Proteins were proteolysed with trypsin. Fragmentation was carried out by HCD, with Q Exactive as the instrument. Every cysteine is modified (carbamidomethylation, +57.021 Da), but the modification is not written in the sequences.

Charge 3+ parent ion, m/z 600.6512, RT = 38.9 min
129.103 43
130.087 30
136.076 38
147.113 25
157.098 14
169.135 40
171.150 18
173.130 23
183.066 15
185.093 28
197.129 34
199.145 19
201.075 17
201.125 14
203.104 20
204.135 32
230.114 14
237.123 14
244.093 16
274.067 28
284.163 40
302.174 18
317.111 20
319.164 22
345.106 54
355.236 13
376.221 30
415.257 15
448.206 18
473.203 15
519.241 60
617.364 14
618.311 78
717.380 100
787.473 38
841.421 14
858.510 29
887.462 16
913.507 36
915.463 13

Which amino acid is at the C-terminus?
Lysine (K).

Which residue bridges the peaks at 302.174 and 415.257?
The gap is 113.083, which matches leucine or isoleucine (L/I), residue mass 113.084.

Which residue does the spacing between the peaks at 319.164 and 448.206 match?
For a gap of 129.042, the match is glutamate (E), with residue mass 129.043.

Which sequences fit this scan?
TTVITQGADPVVVAEDGK
ID confidence: 0.99

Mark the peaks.
717.380 (y7); 618.311 (y6); 519.241 (y5); 129.103 (y1-H2O); 169.135 (internal-PV-CO); 284.163 (b3-H2O); 913.507 (y9); 197.129 (internal-PV); 204.135 (y2); 130.087 (y1-NH3); 185.093 (b2-H2O); 147.113 (y1); 173.130 (internal-TV-CO); 319.164 (y3); 203.104 (b2); 199.145 (internal-VV); 171.150 (internal-VV-CO); 302.174 (b3); 448.206 (y4); 887.462 (b9); 244.093 (internal-GAD); 415.257 (b4); 201.125 (internal-TV); 230.114 (internal-TQ)

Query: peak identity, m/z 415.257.
m/z 415.257 is assigned as b4, that is, the first 4 residues (TTVI), charge 1+.